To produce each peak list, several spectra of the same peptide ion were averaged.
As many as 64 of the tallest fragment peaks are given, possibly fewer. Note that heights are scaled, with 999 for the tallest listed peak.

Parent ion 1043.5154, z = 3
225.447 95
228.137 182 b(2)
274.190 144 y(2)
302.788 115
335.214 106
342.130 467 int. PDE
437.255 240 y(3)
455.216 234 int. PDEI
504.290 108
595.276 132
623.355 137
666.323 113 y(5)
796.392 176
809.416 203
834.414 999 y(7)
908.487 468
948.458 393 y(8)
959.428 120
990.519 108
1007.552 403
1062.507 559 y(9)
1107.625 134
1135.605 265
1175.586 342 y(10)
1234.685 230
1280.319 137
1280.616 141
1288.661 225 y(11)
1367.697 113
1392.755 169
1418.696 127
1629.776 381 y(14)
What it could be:
  (carb)-IAIM(ox)QNGEVVQVGTPDEILNNPANDYVR - good
Formula: C133H214N38O47S; Share of listed intensity explained: 55%; Backbone bonds with an ion: 10 of 27; Source protein: Glycine betaine/proline betaine transport system ATP-binding protein ProV (proV, P14175); Taxon: Escherichia coli; Residues the ladder does not order: I1-A2, I3-T14, P15-E17, P22-A23, N24-D25, V27-R28

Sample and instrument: The sample was prepared from Escherichia coli. The technique used to fragment the peptides was HCD.